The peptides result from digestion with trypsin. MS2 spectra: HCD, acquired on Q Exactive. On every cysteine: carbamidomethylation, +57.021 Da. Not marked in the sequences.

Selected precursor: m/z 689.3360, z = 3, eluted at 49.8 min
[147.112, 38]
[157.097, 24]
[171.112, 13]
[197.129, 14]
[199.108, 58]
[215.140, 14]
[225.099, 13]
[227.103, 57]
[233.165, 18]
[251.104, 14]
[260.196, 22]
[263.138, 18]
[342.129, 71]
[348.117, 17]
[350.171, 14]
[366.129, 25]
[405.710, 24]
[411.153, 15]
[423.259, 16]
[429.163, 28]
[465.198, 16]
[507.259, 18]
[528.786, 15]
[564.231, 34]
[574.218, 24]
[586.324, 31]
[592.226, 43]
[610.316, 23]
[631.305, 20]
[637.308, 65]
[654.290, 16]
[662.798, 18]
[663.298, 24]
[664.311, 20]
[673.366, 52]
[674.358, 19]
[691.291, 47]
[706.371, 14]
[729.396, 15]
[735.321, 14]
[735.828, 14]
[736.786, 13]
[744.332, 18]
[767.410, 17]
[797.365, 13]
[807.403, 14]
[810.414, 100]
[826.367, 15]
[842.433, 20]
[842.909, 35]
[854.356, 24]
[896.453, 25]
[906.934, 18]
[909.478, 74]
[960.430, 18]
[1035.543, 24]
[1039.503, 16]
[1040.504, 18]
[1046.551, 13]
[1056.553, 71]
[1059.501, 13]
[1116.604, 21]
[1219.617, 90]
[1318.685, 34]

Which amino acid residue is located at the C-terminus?
The residue is lysine (K).

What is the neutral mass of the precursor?
2064.986 Da; that is (m/z − 1.00728) times 3.

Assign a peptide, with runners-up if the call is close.
GVPEDSYVYFVHSYYLK, probability 0.99

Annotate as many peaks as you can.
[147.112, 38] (y1)
[157.097, 24] (b2)
[171.112, 13] (?)
[197.129, 14] (?)
[199.108, 58] (?)
[215.140, 14] (?)
[225.099, 13] (?)
[227.103, 57] (?)
[233.165, 18] (?)
[251.104, 14] (?)
[260.196, 22] (y2)
[263.138, 18] (?)
[342.129, 71] (PED internal)
[348.117, 17] (DSY-H2O internal)
[350.171, 14] (SYV internal)
[366.129, 25] (DSY internal)
[405.710, 24] (y6²⁺)
[411.153, 15] (?)
[423.259, 16] (y3)
[429.163, 28] (PEDS internal)
[465.198, 16] (DSYV internal)
[507.259, 18] (?)
[528.786, 15] (y8²⁺)
[564.231, 34] (?)
[574.218, 24] (?)
[586.324, 31] (y4)
[592.226, 43] (PEDSY internal)
[610.316, 23] (y9²⁺)
[631.305, 20] (?)
[637.308, 65] (y15³⁺)
[654.290, 16] (?)
[662.798, 18] (?)
[663.298, 24] (?)
[664.311, 20] (?)
[673.366, 52] (y5)
[674.358, 19] (?)
[691.291, 47] (PEDSYV internal)
[706.371, 14] (?)
[729.396, 15] (?)
[735.321, 14] (?)
[735.828, 14] (?)
[736.786, 13] (?)
[744.332, 18] (?)
[767.410, 17] (?)
[797.365, 13] (?)
[807.403, 14] (?)
[810.414, 100] (y6)
[826.367, 15] (?)
[842.433, 20] (?)
[842.909, 35] (?)
[854.356, 24] (?)
[896.453, 25] (?)
[906.934, 18] (y14²⁺)
[909.478, 74] (y7)
[960.430, 18] (b16²⁺)
[1035.543, 24] (?)
[1039.503, 16] (?)
[1040.504, 18] (?)
[1046.551, 13] (?)
[1056.553, 71] (y8)
[1059.501, 13] (?)
[1116.604, 21] (?)
[1219.617, 90] (y9)
[1318.685, 34] (y10)